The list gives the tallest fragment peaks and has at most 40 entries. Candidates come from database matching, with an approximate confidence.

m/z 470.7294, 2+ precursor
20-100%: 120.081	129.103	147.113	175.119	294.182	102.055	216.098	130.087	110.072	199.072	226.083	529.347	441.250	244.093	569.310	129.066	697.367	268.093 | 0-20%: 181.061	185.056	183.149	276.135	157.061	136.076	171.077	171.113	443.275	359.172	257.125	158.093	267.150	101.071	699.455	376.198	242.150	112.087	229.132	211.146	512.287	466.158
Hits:
  NEGAGAFFK (99%)
Mods: none | Elemental formula: C43H61N11O13 | Share of listed intensity explained: 60% | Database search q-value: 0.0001 | From protein: Mitochondrial carrier protein (NCU03561, Q1K4V9) | Residues: 263-271 | Species: Neurospora crassa | Precursor neutral mass: 939.444 Da | Order not shown by the fragments: N1-E2, G3-A4
Ions assigned:
120.08  immonium F
129.10  y1-H2O
147.11  y1
294.18  y2
102.06  immonium E
216.10  a2
130.09  y1-NH3
226.08  b2-H2O
441.25  y3
244.09  b2
569.31  y5
129.07  internal-GA
697.37  y7
276.14  internal-GAF
257.13  internal-GAGA
101.07  internal-GA-CO
512.29  y4

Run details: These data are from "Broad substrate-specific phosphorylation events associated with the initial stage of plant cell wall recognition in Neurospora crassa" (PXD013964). The origin of the sample is Neurospora crassa. For digestion, trypsin was used. Source instrument: Q Exactive.